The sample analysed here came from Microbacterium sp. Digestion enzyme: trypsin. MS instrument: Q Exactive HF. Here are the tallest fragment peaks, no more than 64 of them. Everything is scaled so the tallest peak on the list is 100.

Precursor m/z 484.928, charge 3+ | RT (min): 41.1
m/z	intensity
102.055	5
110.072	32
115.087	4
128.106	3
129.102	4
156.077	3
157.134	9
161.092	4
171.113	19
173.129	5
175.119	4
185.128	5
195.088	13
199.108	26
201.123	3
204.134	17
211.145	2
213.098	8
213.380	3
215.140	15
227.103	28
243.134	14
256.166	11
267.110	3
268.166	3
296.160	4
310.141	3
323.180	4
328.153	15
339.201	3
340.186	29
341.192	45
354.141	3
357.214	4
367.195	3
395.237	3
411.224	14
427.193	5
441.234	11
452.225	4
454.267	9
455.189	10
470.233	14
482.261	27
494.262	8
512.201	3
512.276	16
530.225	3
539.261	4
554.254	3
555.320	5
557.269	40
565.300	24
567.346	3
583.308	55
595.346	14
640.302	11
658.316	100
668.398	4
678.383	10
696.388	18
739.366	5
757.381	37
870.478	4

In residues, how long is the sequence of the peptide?
A total of 14 residues.

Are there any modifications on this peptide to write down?
No modifications to list.

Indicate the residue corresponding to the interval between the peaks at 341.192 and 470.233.
They sit 129.041 apart, and that matches glutamate (E) (residue mass 129.043).

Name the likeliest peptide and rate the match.
1. TPELAAIVTSEHGK, 99%

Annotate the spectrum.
{"immonium E": 102.055, "immonium H": 110.072, "y1-H2O+": 129.102, "int LA-CO": 157.134, "a2+": 171.113, "int VT-CO": 173.129, "int LA": 185.128, "int HG": 195.088, "b2+": 199.108, "int VT": 201.123, "y2+": 204.134, "int EL-CO": 215.140, "int PE": 227.103, "int EL": 243.134, "int LAA": 256.166, "int EH": 267.110, "b3-H2O+": 310.141, "y3-H2O+": 323.180, "b3+": 328.153, "int PEL": 340.186, "y3+": 341.192, "int SEH": 354.141, "int PELA": 411.224, "b4+": 441.234, "y4-H2O+": 452.225, "int TSEH": 455.189, "y4+": 470.233, "int PELAA": 482.261, "b5-H2O+": 494.262, "b5+": 512.276, "y5-H2O+": 539.261, "y5+": 557.269, "b6-H2O+": 565.300, "b6+": 583.308, "int PELAAI": 595.346, "y6-H2O+": 640.302, "y6+": 658.316, "a7+": 668.398, "b7-H2O+": 678.383, "b7+": 696.388, "y7-H2O+": 739.366, "y7+": 757.381, "y8+": 870.478}

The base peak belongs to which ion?
At m/z 658.316 the ion is y6+, which denotes the last 6 residues (TSEHGK), charge 1+.

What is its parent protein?
methylmalonate-semialdehyde dehydrogenase (CoA acylating) (F6W70_04280, A0AAD3X3M2, Microbacterium maritypicum), residues 79 to 92 (not unique: other genes encoding it, 3).